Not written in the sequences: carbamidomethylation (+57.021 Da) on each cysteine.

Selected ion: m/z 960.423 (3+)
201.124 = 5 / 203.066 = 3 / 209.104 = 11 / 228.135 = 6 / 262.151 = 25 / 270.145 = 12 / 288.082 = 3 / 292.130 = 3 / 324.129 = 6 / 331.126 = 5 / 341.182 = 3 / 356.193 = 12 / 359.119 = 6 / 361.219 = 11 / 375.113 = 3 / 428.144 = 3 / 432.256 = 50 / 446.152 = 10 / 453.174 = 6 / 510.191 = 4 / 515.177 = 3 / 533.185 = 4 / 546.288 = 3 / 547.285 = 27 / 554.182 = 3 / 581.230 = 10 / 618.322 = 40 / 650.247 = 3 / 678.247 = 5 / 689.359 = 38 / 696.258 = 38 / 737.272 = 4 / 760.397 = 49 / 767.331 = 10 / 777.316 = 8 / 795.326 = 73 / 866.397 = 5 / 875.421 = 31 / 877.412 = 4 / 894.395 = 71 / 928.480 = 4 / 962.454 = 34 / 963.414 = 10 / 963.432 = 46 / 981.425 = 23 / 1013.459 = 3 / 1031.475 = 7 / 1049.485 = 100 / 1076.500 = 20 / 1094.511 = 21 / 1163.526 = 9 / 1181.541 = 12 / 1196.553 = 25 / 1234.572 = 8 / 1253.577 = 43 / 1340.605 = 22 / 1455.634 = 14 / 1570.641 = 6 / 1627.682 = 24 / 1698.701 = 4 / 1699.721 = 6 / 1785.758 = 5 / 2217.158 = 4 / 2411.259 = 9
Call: AHDEGADVVSLSAGDDSGFSSDAAADAVSR
Confidence: 98%
Mods: none
Elemental formula: C116H179N35O51
Calculated mass: 2878.2489 Da
Explained intensity: 86%
Bond coverage: 26 of 29
Observed mass: 2878.247 Da
Order taken from the database: A1-H2, G14-D15, S29-R30
Assignments: 1049.485 -> y11, 795.326 -> b8, 894.395 -> b9, 432.256 -> y4, 760.397 -> y8, 1253.577 -> y13, 618.322 -> y6, 689.359 -> y7, 696.258 -> b7, 962.454 -> y10, 875.421 -> y9, 547.285 -> y5, 262.151 -> y2, 1196.553 -> y12, 1627.682 -> y17, 981.425 -> b10, 1340.605 -> y14, 1094.511 -> b11, 1076.500 -> b11-18, 1455.634 -> y15, 1181.541 -> b12, 361.219 -> y3, 209.104 -> b2, 767.331 -> a8, 581.230 -> b6, 963.414 -> b10-18, 1163.526 -> b12-18, 777.316 -> b8-18, 1234.572 -> b13-18, 1031.475 -> y11-18, 453.174 -> b4, 324.129 -> b3, 359.119 -> AGDD internal, 331.126 -> SAGD internal, 678.247 -> b7-18, 1785.758 -> y19, 866.397 -> a9, 201.124 -> SL internal, 510.191 -> b5, 288.082 -> GDD internal, 375.113 -> GDDS internal, 203.066 -> DS internal, 292.130 -> SGF internal

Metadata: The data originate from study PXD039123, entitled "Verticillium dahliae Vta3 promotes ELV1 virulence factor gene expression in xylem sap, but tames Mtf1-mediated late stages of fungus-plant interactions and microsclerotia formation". The sample analysed here came from Verticillium dahliae JR2. Sample conditions: strain: JR2; material: mycelium; medium: potato dextrose medium; time: 5 days growth; extract: GFP-Trap pull-down eluate. Proteolytic enzyme: trypsin. Spectrometer: Q Exactive HF. Fragments with a clear isotope pattern were recalculated as singly charged ions.